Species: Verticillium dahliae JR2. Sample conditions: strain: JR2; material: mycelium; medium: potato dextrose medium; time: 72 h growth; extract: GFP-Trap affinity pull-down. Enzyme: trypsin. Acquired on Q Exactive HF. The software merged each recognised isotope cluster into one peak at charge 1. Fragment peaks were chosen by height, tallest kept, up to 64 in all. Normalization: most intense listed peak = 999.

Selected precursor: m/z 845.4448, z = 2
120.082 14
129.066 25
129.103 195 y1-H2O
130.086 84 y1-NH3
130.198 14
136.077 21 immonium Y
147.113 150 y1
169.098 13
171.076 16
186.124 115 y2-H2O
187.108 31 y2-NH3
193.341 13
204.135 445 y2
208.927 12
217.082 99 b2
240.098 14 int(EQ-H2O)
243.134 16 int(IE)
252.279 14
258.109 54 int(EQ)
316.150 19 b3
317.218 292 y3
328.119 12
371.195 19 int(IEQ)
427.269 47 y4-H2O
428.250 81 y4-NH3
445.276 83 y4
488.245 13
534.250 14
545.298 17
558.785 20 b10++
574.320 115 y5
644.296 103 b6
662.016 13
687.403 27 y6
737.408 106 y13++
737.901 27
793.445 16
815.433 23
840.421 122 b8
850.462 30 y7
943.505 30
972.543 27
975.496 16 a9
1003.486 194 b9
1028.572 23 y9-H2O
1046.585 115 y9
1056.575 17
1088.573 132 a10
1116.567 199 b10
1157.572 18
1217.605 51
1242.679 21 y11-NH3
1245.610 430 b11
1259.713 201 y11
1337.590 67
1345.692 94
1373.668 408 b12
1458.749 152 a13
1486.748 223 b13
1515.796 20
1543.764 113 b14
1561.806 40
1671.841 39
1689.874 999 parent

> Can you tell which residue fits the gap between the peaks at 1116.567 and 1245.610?
The peaks are 129.043 apart, matching glutamate (E) with residue mass 129.043.

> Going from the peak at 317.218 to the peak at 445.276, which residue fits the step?
The spacing comes out at 128.058. That corresponds to glutamine (Q), residue mass 128.059.

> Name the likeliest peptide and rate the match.
TDVDGRPVYIEQLGK - 0.99

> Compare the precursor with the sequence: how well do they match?
The m/z should be 845.4440 in theory, so the error is +1.0 ppm.

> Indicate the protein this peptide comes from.
CRAL-TRIO domain-containing protein (VDGE_00859, A0A444S9D8), residues 125 to 139; it is shared, with other genes numbering 1.